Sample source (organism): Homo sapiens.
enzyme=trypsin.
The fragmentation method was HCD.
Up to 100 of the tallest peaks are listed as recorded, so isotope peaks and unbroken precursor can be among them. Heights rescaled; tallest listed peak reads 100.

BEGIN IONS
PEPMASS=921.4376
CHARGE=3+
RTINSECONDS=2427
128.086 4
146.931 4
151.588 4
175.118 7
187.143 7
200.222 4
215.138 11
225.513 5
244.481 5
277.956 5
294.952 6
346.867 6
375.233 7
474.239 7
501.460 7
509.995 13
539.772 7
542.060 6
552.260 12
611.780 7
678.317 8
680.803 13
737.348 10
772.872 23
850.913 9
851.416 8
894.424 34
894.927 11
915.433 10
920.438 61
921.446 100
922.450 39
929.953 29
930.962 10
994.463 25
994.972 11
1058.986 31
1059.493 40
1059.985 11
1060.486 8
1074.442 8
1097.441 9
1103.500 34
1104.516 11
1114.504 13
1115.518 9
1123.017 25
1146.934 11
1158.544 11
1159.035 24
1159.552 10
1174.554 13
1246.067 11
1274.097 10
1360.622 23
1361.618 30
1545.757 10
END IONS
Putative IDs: {"LTGSSAQEEASGVALGEAPDHSYESLR via the M+1 peak": "90%"}
Mods: none
Elemental formula: C115H181N33O46
Theoretical neutral mass: 2760.2838 Da
From protein: Delta(3,5)-Delta(2,4)-dienoyl-CoA isomerase, mitochondrial (ECH1, Q13011)
Position in protein: 33-59
Taxon: Homo sapiens
Precursor neutral mass: 2761.291 Da (M+1 peak)
Stretches of unproven order: L1-T2, G3-S5, G12-V13, G16-E17, P19-E24, S25-L26
Explained peaks:
- y1, 175.118
- a2, 187.143
- b2, 215.138
- y3, 375.233
- y9^2, 552.260
- y12^2, 680.803
- y13^2, 737.348
- y14^2, 772.872
- y16^2, 850.913
- y16^2 iso1, 851.416
- y17^2, 894.424
- y17^2 iso1, 894.927
- precursor-NH3^3, 915.433
- y18^2, 929.953
- y19^2, 994.463
- y19^2 iso1, 994.972
- y20^2, 1058.986
- y20^2 iso1, 1059.493
- y20^2 iso2, 1059.985
- y20^2 iso3, 1060.486
- y9, 1103.500
- y21-NH3^2, 1114.504
- y21^2, 1123.017
- y22^2, 1158.544
- y10, 1174.554
- y25^2, 1274.097
- y12, 1360.622
- y12 iso1, 1361.618